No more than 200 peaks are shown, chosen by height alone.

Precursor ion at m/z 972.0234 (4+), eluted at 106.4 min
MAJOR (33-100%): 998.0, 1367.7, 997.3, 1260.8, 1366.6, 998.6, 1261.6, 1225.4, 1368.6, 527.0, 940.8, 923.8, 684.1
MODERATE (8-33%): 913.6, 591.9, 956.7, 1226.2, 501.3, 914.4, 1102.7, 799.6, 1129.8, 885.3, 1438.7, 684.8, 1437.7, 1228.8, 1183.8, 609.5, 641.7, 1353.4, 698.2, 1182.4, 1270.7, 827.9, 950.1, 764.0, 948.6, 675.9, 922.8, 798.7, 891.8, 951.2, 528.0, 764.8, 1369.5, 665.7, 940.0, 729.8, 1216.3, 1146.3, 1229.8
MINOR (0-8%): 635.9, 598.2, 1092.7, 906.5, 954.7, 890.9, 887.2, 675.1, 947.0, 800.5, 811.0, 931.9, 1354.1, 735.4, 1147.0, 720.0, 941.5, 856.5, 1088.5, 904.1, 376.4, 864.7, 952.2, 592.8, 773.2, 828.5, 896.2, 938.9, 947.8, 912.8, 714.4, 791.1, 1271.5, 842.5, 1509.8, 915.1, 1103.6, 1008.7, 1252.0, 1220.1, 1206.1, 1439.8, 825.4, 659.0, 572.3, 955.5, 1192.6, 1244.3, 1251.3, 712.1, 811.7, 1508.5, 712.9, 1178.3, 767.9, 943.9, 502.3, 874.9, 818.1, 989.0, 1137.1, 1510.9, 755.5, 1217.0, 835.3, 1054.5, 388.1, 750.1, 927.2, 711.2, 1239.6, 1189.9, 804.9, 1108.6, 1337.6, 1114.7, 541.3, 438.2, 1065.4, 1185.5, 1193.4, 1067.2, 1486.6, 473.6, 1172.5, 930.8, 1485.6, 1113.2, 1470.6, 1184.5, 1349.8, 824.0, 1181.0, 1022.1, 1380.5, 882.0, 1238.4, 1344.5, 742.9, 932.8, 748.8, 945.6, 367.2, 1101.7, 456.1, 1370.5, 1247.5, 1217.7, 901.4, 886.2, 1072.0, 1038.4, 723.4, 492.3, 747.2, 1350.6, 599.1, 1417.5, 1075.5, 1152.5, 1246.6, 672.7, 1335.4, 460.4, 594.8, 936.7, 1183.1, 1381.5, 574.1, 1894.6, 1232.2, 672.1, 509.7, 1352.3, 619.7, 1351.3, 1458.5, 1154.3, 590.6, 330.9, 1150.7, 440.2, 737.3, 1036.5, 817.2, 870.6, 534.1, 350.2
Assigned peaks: [(440.2, "y4"), (541.3, "y5 +T"), (885.3, "y9"), (1182.4, "y12 +PLS"), (591.9, "y12++"), (1366.6, "y14 +PS"), (684.1, "y14++"), (1437.7, "y15 +A"), (388.1, "b2 +(tmt)-AS"), (501.3, "b3 +L"), (527.0, "b6++ +PPK(tmt)"), (827.9, "b13++"), (997.3, "b18++"), (502.3, "b3 isotope"), (886.2, "y9 isotope"), (1438.7, "y15 isotope")]
Proposed sequence: (tmt)-ASLPPK(tmt)PGTM(ox)AAGGGGPAPLSSAAPSPLSSSLGTAGHR
Estimated confidence: 0.90
Close rivals: -
Modified residues: a TMT 6/10/11-plex tag on the N-terminus, a TMT 6/10/11-plex tag on K6 and oxidation on M10 | Monoisotopic mass: 3884.0620 Da | Precursor mass error: +0.6 ppm | Bond coverage: 11 of 37 | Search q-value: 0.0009 | From protein: SH3 domain-containing kinase-binding protein 1 (SH3KBP1, Q96B97) | Species: Homo sapiens | Order not fixed by the main ion series: A1-S2, P4-K6, P7-G13, G14-A18, P19-A23, P25-S26, P27-S29, S30-G33, A35-R38

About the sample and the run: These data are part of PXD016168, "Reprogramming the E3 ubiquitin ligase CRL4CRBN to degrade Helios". Taxonomy: Homo sapiens. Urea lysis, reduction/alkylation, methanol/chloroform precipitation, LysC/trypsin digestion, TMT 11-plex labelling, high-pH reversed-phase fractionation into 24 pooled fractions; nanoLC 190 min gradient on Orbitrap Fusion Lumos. The sample: run type: fraction series; strain: Jurkat; material: cells; health: T-cell acute lymphoblastic leukemia cell line; time: 4 hours; tmt channels: vehicle (DMSO) x3, ALV1 1 µM, ALV2 1 µM; fraction: 4. The protease here was trypsin. Run on Orbitrap Fusion Lumos, fragmented with CID. Low-resolution MS/MS; allow 0.5 m/z on fragment masses.